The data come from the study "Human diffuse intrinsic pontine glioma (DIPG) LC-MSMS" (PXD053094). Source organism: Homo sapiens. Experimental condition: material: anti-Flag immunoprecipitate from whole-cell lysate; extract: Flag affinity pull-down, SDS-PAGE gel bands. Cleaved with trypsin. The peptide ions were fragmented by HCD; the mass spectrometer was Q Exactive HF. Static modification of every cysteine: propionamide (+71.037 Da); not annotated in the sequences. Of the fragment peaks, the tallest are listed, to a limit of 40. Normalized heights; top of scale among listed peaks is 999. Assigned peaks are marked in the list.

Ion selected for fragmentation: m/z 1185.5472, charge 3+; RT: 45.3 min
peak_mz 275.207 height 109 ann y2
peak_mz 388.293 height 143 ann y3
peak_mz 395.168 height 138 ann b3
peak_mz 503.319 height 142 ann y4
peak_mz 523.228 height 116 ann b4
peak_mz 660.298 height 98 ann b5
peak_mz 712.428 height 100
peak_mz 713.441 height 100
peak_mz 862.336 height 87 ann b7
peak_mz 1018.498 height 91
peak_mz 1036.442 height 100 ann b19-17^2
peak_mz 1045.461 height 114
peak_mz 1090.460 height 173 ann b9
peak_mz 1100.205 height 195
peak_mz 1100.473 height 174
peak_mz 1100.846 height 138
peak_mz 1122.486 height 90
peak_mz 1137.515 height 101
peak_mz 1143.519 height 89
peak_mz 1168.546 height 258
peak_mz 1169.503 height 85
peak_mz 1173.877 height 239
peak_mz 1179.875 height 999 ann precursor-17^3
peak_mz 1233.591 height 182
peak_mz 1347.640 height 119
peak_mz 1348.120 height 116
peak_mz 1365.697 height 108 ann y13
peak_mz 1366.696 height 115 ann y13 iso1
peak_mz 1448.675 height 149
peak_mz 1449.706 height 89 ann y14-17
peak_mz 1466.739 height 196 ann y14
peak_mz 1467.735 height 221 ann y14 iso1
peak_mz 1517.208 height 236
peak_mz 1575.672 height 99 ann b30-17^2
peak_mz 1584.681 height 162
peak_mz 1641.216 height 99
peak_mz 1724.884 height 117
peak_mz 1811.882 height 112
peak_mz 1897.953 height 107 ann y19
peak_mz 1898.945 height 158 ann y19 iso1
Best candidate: EQHQHSDLDSNQTHSSGTVTSSSSTANIDDLKK, 90%
Chemical formula: C142H228N46O61
Mass error: +1.3 ppm
Share of listed intensity explained: 51%
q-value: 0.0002
From protein: Cytoskeleton-associated protein 5 (CKAP5, Q14008)
Taxon: Homo sapiens